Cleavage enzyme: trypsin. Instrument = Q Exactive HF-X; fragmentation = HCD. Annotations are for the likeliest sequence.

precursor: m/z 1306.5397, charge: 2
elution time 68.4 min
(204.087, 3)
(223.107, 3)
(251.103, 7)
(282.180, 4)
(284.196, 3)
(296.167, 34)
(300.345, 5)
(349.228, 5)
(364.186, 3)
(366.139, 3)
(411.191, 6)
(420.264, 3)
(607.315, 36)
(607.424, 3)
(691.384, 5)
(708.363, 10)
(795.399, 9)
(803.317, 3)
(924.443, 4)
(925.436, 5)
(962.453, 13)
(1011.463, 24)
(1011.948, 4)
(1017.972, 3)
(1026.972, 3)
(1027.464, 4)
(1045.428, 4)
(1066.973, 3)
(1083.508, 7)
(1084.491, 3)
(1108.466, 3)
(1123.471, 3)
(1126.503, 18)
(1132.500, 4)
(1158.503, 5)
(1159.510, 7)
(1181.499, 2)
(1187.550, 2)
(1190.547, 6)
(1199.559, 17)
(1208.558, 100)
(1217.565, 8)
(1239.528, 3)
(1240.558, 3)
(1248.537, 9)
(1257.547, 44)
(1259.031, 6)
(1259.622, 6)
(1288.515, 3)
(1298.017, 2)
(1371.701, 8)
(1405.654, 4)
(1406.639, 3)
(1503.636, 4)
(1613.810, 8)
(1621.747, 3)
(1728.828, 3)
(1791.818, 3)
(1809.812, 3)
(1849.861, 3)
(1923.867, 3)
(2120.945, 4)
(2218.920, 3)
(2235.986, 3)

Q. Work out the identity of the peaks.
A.
296.167 y2
411.191 y3
607.315 y5
708.363 y6
795.399 y7
924.443 y8
1011.463 y9
1126.503 y10
1371.701 y12
1613.810 y14
1728.828 y15
1181.499 y20++
251.103 b2
364.186 b3
1108.466 y10-H2O
1132.500 y20-H3PO4++
1503.636 b13-H3PO4
2218.920 b20-H3PO4
223.107 a2
1257.547 precursor-H3PO4++
1298.017 precursor-NH3++

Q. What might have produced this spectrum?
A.
1. SYLEGS(ph)S(ph)DNQLK(+4)DSESTPVDDR(+6): 0.98

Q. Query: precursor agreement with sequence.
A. Since the calculated m/z is 1306.5377, the error works out to +1.5 ppm.

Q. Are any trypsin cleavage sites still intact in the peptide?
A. No site was missed.